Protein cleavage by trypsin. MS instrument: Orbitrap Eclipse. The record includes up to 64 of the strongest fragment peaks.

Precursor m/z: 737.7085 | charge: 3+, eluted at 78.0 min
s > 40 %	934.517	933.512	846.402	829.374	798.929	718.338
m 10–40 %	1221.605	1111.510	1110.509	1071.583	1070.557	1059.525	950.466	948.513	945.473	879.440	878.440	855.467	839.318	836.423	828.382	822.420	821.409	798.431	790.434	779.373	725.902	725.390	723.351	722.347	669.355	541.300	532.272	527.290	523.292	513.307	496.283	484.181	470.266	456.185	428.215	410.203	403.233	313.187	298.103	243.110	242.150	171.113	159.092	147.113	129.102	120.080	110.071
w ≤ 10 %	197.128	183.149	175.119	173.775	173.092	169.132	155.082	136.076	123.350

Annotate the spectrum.
y1 = 147.113, y3 = 403.233, y4 = 532.272, y6 = 718.338, y7 = 846.402, y8 = 945.473, y9 = 1059.525, y15^2 = 779.373, b3 = 242.150, b4 = 313.187, b5 = 428.215, b6 = 541.300, y1-H2O = 129.102, y7-H2O = 828.382, y7-NH3 = 829.374, b5-H2O = 410.203, b6-H2O = 523.292, a6 = 513.307, internal-AGN = 243.110

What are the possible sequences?
AGLADILGAAGNQNVQGEEQQK (very high, 99%)

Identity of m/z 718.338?
m/z 718.338 = y6; the last 6 residues (GEEQQK), charge 1+.